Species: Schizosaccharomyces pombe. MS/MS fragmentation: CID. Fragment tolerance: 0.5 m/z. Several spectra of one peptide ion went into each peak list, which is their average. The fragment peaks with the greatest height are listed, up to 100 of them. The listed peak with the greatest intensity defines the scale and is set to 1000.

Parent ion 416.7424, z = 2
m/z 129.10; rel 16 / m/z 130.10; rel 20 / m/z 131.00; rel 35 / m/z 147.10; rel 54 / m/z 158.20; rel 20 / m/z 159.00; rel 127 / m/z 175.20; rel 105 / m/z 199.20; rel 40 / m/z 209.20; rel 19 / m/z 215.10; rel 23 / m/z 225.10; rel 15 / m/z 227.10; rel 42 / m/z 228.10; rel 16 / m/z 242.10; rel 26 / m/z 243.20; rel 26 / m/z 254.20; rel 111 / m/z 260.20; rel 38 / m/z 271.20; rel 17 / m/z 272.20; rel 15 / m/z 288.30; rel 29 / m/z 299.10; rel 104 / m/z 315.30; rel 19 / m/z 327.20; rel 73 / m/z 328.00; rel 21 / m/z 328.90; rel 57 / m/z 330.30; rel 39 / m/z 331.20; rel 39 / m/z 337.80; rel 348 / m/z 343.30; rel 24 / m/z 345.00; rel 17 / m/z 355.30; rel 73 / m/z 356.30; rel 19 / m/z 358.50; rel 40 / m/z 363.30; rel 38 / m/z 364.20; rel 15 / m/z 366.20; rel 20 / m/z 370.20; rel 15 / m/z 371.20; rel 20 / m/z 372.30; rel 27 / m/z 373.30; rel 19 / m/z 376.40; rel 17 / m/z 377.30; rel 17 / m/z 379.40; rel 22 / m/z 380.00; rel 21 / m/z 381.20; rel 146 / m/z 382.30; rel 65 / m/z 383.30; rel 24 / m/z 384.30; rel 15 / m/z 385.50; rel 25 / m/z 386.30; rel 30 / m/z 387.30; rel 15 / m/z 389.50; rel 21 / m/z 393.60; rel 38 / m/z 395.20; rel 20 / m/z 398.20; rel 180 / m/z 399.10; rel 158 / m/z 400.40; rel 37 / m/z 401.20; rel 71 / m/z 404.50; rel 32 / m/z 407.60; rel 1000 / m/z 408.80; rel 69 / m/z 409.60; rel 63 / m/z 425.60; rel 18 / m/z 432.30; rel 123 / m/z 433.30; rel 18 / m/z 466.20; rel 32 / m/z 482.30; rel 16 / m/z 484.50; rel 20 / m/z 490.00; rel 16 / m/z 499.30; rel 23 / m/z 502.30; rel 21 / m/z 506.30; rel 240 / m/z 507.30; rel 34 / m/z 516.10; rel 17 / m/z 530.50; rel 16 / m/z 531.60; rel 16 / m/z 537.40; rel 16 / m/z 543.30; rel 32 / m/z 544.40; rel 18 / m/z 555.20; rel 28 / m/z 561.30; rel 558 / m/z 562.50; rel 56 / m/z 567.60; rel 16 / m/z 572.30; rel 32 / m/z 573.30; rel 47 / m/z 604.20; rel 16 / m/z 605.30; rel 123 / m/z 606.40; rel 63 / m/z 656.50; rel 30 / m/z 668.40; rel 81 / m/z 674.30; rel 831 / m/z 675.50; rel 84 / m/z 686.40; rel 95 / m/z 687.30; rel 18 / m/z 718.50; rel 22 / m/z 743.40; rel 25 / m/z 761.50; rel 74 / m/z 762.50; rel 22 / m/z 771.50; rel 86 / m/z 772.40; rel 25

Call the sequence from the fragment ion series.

The precursor appears at m/z 416.7424 with charge 2+; its neutral mass is 831.470 Da.

y ladder (C-terminus first), start = water + proton (19.018):
y1 147.10: +128.08 = K/Q
y2 260.20: +113.10 = L/I
y3 331.20: +71.00 = A
y4 432.30: +101.10 = T
y5 561.30: +129.00 = E
y6 674.30: +113.00 = L/I
y7 761.50: +87.20 = S
Intact peptide (MH+) less the final y ion: 70.98 = A

The b ladder begins at 1.007 (a proton) and is read from the N-terminus:
b2 159.00: +157.99 = maybe A + S, or G + T; order not shown
b4 401.20: +242.20 = maybe E + L/I, or K/Q + N; order not shown
b5 502.30: +101.10 = T
b6 573.30: +71.00 = A
b7 686.40: +113.10 = L/I
Whole peptide (MH+, less water) minus the last b ion: 128.07 = K/Q

We match the spectrum to ASIETAIK, calculated mass 831.470 Da. Caveat: nothing in these steps tells L from I or K from Q.

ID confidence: 99%
Peaks accounted for: 131.00 -> a2, 147.10 -> y1, 159.00 -> b2, 254.20 -> b3-18, 260.20 -> y2, 331.20 -> y3, 337.80 -> y6^2+, 381.20 -> y7^2+, 401.20 -> b4, 407.60 -> precursor-18^2+, 432.30 -> y4, 433.30 -> y4 iso1, 502.30 -> b5, 543.30 -> y5-18, 555.20 -> b6-18, 561.30 -> y5, 573.30 -> b6, 668.40 -> b7-18, 674.30 -> y6, 686.40 -> b7, 687.30 -> b7 iso1, 743.40 -> y7-18, 761.50 -> y7, 762.50 -> y7 iso1